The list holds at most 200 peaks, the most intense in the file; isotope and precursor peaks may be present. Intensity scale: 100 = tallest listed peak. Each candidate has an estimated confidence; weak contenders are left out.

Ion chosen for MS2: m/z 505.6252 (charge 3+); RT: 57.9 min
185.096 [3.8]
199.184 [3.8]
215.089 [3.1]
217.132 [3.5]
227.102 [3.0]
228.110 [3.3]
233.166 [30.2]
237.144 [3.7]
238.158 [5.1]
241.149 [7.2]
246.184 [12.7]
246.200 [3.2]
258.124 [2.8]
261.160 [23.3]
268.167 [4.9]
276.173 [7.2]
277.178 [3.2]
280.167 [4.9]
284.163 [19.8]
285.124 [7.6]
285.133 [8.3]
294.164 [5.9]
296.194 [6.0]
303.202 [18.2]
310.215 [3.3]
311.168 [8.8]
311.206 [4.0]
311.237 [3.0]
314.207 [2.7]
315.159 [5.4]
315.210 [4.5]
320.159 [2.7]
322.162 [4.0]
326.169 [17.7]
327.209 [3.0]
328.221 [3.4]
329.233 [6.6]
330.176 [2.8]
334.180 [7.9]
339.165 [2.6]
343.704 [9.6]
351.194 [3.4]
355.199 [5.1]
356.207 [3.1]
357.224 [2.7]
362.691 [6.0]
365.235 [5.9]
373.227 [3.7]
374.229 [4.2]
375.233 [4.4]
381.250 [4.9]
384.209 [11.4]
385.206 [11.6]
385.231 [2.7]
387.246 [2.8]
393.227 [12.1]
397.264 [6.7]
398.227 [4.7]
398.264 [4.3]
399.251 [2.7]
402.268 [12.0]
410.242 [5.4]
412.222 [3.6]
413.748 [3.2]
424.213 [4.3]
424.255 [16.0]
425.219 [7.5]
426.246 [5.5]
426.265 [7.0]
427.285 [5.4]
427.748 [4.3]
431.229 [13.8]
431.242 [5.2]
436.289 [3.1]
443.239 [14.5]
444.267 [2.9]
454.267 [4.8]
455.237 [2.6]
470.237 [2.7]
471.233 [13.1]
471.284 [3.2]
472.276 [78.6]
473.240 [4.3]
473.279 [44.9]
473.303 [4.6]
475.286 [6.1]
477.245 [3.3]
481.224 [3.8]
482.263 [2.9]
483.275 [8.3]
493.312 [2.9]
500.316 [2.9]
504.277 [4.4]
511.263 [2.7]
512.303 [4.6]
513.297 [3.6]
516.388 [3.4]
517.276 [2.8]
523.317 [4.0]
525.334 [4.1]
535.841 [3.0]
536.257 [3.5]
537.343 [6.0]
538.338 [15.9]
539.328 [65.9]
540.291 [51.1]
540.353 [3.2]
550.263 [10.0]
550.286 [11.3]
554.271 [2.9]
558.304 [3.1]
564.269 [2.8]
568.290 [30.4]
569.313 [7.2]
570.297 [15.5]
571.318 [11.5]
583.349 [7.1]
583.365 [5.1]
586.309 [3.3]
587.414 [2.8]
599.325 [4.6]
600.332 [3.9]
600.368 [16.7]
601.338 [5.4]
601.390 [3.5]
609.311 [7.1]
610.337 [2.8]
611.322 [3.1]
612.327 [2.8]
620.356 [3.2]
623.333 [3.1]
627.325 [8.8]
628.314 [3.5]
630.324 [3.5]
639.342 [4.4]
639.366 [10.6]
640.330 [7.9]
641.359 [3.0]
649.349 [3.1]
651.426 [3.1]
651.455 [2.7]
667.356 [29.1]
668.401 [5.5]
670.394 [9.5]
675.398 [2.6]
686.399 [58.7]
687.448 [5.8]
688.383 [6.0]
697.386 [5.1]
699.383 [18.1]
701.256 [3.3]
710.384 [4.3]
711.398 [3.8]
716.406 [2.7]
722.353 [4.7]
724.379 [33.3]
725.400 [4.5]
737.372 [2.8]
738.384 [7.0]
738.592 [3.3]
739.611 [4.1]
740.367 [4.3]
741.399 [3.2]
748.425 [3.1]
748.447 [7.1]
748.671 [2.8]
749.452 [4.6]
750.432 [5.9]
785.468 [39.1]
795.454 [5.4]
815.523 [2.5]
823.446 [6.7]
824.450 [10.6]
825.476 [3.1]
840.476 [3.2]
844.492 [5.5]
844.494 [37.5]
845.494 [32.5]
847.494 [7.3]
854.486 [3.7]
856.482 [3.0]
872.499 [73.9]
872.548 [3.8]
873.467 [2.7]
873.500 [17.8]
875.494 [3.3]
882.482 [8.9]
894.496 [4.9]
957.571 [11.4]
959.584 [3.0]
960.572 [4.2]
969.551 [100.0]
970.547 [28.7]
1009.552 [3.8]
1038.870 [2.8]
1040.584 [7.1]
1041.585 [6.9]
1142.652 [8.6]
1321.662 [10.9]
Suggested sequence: FLITAPSVFHVGVK
Confidence in the match: 99%
Modifications: none
Calculated monoisotopic mass: 1513.8657 Da
Precursor mass error: -7.9 ppm
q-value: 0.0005
Observed mass: 1513.854 Da
Stretches of unproven order: F1-L2, V13-K14
Peaks accounted for:
- 233.166: a2
- 246.184: y2
- 261.160: b2
- 303.202: y3
- 310.215: internal LIT-H2O
- 328.221: internal LIT
- 343.704: y6++
- 355.199: internal APSV
- 393.227: internal HVGV
- 402.268: y4
- 427.748: y8-H2O++
- 431.229: internal PSVF
- 471.233: internal SVFH
- 475.286: b4
- 483.275: internal VFHV
- 539.328: y5
- 568.290: internal PSVFH
- 571.318: y11++
- 667.356: internal PSVFHV
- 675.398: y13-H2O++
- 686.399: y6
- 785.468: y7
- 854.486: y8-H2O
- 872.499: y8
- 873.500: y8 13C
- 969.551: y9
- 970.547: y9 13C
- 1040.584: y10
- 1041.585: y10 13C

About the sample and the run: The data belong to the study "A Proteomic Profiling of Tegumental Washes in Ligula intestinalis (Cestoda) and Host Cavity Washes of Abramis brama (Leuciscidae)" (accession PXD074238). Conditions of this sample: extract: PBS wash with protease inhibitors. Proteolytic enzyme: trypsin. The instrument was timsTOF Pro.